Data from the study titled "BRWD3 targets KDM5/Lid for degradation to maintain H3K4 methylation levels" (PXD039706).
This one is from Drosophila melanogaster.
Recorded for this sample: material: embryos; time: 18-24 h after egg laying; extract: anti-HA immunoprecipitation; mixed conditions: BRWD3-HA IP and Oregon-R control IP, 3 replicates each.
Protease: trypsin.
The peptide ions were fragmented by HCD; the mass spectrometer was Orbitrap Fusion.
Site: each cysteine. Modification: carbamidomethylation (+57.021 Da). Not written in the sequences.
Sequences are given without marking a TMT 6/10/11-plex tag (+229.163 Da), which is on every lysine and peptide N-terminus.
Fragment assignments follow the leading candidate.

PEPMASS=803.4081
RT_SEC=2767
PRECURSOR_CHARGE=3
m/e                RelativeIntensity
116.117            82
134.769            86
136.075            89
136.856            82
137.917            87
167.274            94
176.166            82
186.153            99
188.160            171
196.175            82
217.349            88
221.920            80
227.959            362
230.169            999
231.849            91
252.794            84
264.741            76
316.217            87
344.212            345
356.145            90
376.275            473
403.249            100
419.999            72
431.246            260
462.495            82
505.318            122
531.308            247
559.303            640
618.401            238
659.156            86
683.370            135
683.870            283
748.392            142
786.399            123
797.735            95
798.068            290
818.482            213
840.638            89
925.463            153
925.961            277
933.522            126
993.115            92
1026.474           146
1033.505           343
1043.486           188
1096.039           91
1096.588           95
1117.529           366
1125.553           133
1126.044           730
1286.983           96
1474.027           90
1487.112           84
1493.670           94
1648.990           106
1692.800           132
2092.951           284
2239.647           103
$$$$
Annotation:
376.275 → y1
505.318 → y2
618.401 → y3
818.482 → y5
683.370 → y9(2+)
925.463 → y13(2+)
344.212 → b1
431.246 → b2
559.303 → b3
1043.486 → b7
316.217 → a1
403.249 → a2
531.308 → a3
797.735 → p-NH3(3+)
356.145 → int PEE
136.075 → immonium Y
230.169 → tag ion
925.961 → y13(2+) M+1
First choice: NSQPEEENRYNAELEK, 0.99
PTMs: only the fixed ones
Mass error: +0.1 ppm
Intensity explained: 45%
Bonds covered: 8 of 15
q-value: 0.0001
Measured neutral mass: 2407.202 Da